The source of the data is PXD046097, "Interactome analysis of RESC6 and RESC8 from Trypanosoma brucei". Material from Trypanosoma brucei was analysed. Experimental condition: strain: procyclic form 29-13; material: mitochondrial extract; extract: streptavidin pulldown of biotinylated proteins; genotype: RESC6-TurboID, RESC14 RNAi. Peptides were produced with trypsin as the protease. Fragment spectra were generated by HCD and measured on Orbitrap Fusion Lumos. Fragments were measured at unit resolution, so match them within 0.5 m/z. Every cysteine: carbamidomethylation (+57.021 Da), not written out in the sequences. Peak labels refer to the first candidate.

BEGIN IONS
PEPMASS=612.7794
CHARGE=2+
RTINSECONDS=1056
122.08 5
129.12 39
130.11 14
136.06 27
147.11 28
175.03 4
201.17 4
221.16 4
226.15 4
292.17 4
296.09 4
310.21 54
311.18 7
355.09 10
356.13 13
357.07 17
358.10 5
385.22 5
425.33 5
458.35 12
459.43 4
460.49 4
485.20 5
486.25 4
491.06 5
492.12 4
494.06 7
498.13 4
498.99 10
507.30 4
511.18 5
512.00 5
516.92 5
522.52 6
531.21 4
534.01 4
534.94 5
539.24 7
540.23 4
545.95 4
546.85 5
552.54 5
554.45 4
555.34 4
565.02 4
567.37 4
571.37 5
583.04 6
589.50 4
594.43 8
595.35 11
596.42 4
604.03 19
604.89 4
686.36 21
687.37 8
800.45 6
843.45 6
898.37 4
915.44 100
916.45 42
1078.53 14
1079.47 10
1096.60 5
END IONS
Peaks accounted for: {"147.11": "y1 +K", "310.21": "y2 +Y", "539.24": "y4 +ND", "498.99": "y8 2+", "385.22": "b3 +VER", "571.37": "b5 +GE", "686.36": "b6 +D", "800.45": "b7 +N", "915.44": "b8 +D", "458.35": "b8 2+", "1078.53": "b9 +Y", "129.12": "y1-H2O", "292.17": "y2-H2O", "898.37": "b8-NH3", "201.17": "a2", "604.03": "precursor-H2O 2+", "136.06": "imm. Y", "687.37": "b6 iso1", "916.45": "b8 iso1", "1079.47": "b9 iso1"}
First choice: VERGEDNDYK
Confidence: confident, 99%
Lower-ranked matches: none in contention
PTMs: none
Molecular formula: C50H77N15O21
Theoretical neutral mass: 1223.5418 Da
Mass error: +2.0 ppm
Protein match: Uncharacterized protein (Tb04.2H8.690, Q583Y4)
Protein positions: 88-97
Observed mass: 1223.544 Da
Stretches of unproven order: V1-E2, G4-E5